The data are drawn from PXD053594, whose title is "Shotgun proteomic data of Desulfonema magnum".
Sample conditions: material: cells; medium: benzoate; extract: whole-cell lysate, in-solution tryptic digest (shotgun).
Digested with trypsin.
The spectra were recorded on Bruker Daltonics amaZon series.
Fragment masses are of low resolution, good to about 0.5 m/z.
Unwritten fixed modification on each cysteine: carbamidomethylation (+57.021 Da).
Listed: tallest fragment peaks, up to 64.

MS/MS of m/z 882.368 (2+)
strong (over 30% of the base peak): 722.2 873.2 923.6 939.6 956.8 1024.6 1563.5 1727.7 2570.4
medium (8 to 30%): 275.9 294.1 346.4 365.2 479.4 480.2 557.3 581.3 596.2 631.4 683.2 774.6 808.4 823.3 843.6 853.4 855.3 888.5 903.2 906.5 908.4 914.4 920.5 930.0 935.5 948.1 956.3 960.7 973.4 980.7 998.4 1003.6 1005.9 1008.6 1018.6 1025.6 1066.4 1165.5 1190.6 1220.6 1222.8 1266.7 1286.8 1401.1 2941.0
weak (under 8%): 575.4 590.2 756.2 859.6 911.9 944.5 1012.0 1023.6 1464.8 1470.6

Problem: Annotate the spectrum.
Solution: 294.1 [y2 +FK] | 365.2 [y3 +A] | 480.2 [y4 +D] | 581.3 [y5 +T] | 808.4 [y7 +QV] | 923.6 [y8 +D] | 1024.6 [y9 +T] | 1563.5 [y13] | 479.4 [b4] | 956.3 [b8] | 1470.6 [b13] | 906.5 [y8-NH3] | 346.4 [b3-H2O] | 575.4 [b5-H2O] | 722.2 [b6-H2O] | 823.3 [b7-H2O] | 1066.4 [b9-H2O] | 1165.5 [b10-H2O] | 1266.7 [b11-H2O] | 873.2 [precursor-H2O²⁺] | 1025.6 [y9 M+1]

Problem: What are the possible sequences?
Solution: EAYDNFTDQVTDAFK
Probability correct: 99%

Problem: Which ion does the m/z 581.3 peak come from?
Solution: m/z: 581.3 | Ion: y5 | Description: the last 5 residues (TDAFK), charge 1+

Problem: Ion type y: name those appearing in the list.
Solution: y2, y3, y4, y5, y7, y8, y9 and y13.

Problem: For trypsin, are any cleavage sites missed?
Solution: Missed cleavages: none.

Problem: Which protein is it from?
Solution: Uncharacterized protein (dnm_047790, A0A975BND6), residues 84 to 98.